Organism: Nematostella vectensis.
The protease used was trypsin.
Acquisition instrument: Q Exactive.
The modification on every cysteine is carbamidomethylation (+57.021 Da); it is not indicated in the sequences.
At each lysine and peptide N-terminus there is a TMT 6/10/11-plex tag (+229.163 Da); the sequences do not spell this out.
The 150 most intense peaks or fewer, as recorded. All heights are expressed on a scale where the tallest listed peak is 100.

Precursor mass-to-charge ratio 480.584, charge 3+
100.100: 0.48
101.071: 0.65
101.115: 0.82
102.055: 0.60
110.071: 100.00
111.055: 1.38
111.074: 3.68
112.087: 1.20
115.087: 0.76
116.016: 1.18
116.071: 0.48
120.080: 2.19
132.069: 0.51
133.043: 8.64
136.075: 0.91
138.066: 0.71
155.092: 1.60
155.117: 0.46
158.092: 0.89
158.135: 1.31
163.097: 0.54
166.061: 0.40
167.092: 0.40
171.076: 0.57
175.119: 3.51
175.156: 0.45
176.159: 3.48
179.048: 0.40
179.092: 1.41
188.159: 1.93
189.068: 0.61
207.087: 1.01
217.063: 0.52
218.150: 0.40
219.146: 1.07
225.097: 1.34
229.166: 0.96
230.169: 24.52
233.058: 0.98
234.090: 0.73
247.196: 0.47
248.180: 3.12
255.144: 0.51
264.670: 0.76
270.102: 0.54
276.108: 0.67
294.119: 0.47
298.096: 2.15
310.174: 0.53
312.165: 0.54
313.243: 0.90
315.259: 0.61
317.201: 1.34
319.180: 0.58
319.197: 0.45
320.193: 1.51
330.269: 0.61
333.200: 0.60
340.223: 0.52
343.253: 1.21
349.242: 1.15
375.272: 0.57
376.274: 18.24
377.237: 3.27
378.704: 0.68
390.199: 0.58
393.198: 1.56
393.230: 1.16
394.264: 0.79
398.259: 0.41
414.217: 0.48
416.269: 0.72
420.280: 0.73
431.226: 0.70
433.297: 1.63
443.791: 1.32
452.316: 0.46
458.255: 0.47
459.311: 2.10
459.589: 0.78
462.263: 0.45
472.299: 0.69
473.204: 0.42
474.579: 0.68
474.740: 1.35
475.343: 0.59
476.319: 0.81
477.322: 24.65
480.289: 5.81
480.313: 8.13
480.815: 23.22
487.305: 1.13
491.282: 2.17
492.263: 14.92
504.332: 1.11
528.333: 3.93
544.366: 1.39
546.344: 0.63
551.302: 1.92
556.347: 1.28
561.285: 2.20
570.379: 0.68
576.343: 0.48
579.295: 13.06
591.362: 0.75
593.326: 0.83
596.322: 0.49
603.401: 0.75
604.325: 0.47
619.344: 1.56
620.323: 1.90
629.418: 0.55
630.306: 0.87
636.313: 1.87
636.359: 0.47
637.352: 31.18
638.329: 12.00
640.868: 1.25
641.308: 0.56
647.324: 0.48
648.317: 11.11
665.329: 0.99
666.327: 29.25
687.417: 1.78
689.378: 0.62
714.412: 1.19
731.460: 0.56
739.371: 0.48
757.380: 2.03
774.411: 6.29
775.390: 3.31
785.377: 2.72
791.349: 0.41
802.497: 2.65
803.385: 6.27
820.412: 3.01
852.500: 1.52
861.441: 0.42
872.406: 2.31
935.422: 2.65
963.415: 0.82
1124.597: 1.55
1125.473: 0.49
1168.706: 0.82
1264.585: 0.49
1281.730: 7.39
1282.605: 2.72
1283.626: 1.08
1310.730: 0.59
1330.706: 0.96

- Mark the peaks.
  - H immonium, 110.071
- H immonium iso1, 111.074
- F immonium, 120.080
- C(cam) immonium, 133.043
- int(SH-H2O), 207.087
- int(SH), 225.097
- intact tag, 230.169
- int(HC-CO), 270.102
- int(HC), 298.096
- y3-H2O++, 310.174
- y3++, 319.180
- a1, 349.242
- y1, 376.274
- b1, 377.237
- y4-H2O++, 378.704
- y5++, 431.226
- y2-H2O, 459.311
- b6-H2O++, 473.204
- precursor-H2O+++, 474.579
- y6++, 474.740
- y2, 477.322
- b2, 492.263
- a3, 551.302
- b3-H2O, 561.285
- b3, 579.295
- y3-H2O, 619.344
- y3-NH3, 620.323
- y3, 637.352
- a4, 638.329
- b4-H2O, 648.317
- b4, 666.327
- y4-NH3, 757.380
- y4, 774.411
- a5, 775.390
- b5-H2O, 785.377
- b5, 803.385
- y5, 861.441
- a6, 935.422
- b6, 963.415

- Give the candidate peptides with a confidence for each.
  1) FDSSHCTK: confident